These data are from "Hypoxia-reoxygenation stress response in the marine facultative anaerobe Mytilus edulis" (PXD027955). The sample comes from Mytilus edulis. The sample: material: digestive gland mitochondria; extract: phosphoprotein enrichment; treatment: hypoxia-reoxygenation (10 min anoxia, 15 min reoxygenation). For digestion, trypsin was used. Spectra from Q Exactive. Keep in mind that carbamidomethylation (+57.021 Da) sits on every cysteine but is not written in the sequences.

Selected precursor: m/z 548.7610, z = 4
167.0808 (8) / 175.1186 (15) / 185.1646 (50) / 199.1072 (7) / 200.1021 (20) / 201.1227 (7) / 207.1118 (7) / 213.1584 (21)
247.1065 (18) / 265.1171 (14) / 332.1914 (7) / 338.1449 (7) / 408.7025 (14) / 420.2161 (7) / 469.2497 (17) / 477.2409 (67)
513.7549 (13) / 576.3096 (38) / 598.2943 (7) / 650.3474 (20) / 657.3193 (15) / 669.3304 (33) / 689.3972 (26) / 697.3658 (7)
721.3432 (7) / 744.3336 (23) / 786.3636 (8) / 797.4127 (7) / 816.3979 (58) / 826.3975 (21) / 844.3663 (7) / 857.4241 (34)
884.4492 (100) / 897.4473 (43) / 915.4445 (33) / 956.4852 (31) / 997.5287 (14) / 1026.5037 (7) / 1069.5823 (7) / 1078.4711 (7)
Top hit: AGDEKGVEEYAQVFAEHANK
Posterior probability: 90%
Competing matches: n/a
PTMs: none | Theoretical neutral mass: 2191.0182 Da | Intensity explained: 30% | Bonds covered: 8 of 19 | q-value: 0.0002 | From protein: CTNNA (MEDL_25726, A0A8S3RZT4) | Protein positions: 321-340 | Taxon: Mytilus edulis | Observed mass: 2191.015 Da
Peak identities: y3 +ANK (332.1914) | y4 +H (469.2497) | y5 +E (598.2943) | y5^3 (200.1021) | y6 +A (669.3304) | y7 +F (816.3979) | y7^2 (408.7025) | b7 (657.3193) | b8 +E (786.3636) | b10 +EY (1078.4711) | y8-H2O (897.4473) | y9-NH3 (1026.5037) | y9-NH3^2 (513.7549) | AEH internal (338.1449)